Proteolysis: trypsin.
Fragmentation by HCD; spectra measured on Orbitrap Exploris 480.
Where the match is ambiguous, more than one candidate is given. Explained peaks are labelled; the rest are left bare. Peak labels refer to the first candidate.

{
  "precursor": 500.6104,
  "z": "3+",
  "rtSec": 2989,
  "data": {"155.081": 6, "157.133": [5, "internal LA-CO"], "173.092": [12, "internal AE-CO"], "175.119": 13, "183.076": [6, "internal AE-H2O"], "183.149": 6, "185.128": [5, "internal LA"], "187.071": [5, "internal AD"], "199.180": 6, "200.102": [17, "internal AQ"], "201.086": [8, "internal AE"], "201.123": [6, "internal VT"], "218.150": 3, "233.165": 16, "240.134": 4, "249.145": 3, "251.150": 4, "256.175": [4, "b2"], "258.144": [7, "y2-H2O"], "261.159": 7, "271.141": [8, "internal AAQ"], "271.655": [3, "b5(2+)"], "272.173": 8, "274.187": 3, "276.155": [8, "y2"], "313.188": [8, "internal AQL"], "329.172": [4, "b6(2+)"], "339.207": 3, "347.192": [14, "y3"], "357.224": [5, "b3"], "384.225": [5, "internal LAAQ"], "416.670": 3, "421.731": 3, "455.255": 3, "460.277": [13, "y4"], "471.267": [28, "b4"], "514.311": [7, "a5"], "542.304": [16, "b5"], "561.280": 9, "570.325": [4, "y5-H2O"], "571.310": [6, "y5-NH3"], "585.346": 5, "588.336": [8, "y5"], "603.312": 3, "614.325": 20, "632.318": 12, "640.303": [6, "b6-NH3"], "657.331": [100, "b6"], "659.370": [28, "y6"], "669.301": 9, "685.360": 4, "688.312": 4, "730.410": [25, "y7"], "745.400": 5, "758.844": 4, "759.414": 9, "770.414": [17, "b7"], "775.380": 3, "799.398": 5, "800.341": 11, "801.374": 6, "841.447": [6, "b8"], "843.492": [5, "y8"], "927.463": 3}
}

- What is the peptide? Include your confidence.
  RVTNADLAAQLAEK, very high, 99%

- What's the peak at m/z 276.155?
  The annotation at m/z 276.155 is y2, which stands for the last 2 residues (EK), charge 1+.

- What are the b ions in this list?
  b2, b3, b4, b5, b6, b7 and b8.